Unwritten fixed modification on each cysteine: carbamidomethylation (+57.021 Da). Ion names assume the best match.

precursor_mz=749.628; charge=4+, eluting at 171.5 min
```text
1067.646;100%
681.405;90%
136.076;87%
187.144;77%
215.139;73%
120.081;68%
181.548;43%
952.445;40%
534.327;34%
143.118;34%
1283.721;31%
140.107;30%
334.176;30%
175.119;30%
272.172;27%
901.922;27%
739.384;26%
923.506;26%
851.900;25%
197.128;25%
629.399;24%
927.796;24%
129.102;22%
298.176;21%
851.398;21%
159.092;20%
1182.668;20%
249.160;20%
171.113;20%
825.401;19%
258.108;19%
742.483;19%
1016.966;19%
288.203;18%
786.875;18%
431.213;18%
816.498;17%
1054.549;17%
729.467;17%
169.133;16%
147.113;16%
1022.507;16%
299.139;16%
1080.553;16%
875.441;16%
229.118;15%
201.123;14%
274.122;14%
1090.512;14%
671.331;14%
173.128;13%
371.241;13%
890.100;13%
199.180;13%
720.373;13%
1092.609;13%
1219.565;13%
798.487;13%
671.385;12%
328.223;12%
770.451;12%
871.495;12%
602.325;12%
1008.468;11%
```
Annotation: 136.076 immonium Y, 120.081 immonium F, 952.445 y15++, 901.922 y14++, 851.900 y13++ 13C, 129.102 y1-H2O, 851.398 y13++, 159.092 immonium W, 1016.966 y16++, 786.875 y12++, 816.498 b8, 729.467 b7, 147.113 y1, 371.241 b3-H2O, 1092.609 b10, 798.487 b8-H2O
Candidates: {"KLFIGGLSFETTEESLRNYYEQWGK": "90%"}
Mods: none
Molecular formula: C138H203N33O42
Backbone bonds with an ion: 8 of 24
Measured neutral mass: 2994.483 Da
Residues whose order the peaks leave open: K1-L7, E14-G24

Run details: The study covers Escherichia coli and Homo sapiens. Recorded for this sample: strain: A549; material: cells; treatment: no fixation; dose: 1 mM labeling reagent; time: 30 min labeling; medium: Ham's F-12K with 10% FBS. Digestion: trypsin. Peptides were fragmented with HCD and the spectra were recorded on Orbitrap Eclipse.